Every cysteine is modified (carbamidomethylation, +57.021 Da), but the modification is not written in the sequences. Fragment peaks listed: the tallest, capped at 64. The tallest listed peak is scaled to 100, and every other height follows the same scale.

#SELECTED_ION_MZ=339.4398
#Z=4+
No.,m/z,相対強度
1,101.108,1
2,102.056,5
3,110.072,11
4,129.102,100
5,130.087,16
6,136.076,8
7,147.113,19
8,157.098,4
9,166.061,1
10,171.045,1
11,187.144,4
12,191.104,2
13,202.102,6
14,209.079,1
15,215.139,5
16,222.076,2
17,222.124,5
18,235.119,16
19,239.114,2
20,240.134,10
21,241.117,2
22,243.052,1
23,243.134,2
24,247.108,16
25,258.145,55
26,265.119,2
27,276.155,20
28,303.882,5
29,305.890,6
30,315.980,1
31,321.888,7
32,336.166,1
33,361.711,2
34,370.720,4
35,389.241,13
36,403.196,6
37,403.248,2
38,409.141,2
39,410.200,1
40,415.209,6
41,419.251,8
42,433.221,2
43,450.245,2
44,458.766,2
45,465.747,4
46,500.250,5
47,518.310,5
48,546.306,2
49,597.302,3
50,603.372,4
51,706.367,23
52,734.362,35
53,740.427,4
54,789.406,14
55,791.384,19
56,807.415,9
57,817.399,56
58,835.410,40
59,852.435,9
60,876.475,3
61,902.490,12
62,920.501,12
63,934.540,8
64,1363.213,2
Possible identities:
- EYKPPHTIIEK (0.99)
Modified residues: none
Monoisotopic mass: 1353.7293 Da
Precursor mass error: +0.6 ppm
Matched intensity: 62%
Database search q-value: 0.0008
Protein's organism: Sordaria macrospora
Annotated peaks:
K immonium	101.108
a1	102.056
H immonium	110.072
y1-18	129.102
y1-17	130.087
Y immonium	136.076
y1	147.113
int(TI-28)	187.144
b3-18^2+	202.102
int(TI)	215.139
int(PH)	235.119
int(HT)	239.114
int(IE)	243.134
y2-18	258.145
a2	265.119
y2	276.155
int(PHT)	336.166
y6-18^2+	361.711
y6^2+	370.720
y3	389.241
b3-18	403.196
y7^2+	419.251
int(PPHT)	433.221
y8-18^2+	458.766
b4-18	500.250
int(PPHTI)	546.306
b5-18	597.302
y5	603.372
b6-18	734.362
y6	740.427
b7-18	835.410
y8	934.540

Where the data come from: Organism(s): Sordaria macrospora. The digesting enzyme was trypsin. The mass spectrometer used for acquisition was Q Exactive HF. The peak lists were processed by MaxQuant, which moves fragments of known charge to their 1+ m/z.